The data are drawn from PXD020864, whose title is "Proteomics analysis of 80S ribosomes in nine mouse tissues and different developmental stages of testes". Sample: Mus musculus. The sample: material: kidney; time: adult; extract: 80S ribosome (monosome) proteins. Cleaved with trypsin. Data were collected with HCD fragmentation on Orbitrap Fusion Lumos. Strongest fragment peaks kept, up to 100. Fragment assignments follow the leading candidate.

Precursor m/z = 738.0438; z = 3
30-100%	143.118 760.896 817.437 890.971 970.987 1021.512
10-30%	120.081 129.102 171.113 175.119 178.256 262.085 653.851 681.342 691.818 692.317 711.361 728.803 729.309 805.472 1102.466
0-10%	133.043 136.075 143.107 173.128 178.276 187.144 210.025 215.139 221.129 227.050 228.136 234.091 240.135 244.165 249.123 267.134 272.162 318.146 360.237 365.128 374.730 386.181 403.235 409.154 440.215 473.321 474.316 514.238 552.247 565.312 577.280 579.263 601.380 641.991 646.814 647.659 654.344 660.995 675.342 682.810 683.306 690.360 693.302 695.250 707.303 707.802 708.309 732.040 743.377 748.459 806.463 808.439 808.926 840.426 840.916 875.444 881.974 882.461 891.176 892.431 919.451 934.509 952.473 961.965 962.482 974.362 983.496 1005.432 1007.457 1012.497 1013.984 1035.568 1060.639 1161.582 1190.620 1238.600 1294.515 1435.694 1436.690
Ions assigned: 175.12 [y1], 360.24 [y3], 473.32 [y4], 601.38 [y5], 748.46 [y6], 374.73 [y6²⁺], 805.47 [y7], 403.24 [y7²⁺], 934.51 [y8], 1035.57 [y9], 653.85 [y11²⁺], 711.36 [y12²⁺], 760.90 [y13²⁺], 817.44 [y14²⁺], 890.97 [y15²⁺], 970.99 [y16²⁺], 647.66 [y16³⁺], 1021.51 [y17²⁺], 681.34 [y17³⁺], 171.11 [b2], 272.16 [b3], 579.26 [b5], 808.44 [y14-H2O²⁺], 808.93 [y14-NH3²⁺], 881.97 [y15-H2O²⁺], 882.46 [y15-NH3²⁺], 962.48 [y16-NH3²⁺], 1012.50 [y17-H2O²⁺], 143.12 [a2], 244.17 [a3], 732.04 [precursor-H2O³⁺], 187.14 [int. IT-CO], 215.14 [int. IT], 234.09 [int. TC[Carbamidomethyl]-CO], 262.09 [int. TC[Carbamidomethyl]], 409.15 [int. TC[Carbamidomethyl]F], 120.08 [immonium F], 133.04 [immonium C(cam)]
Peptide matches:
1. GITC[Carbamidomethyl]FLVDRDTEGFQIGKR	confident, 99%
Mass error: -0.5 ppm
Bond coverage: 15 of 18
Protein: Short/branched chain specific acyl-CoA dehydrogenase, mitochondrial (Acadsb, Q9DBL1)
Order not shown by the fragments: G1-I2, R9-D10, G17-K18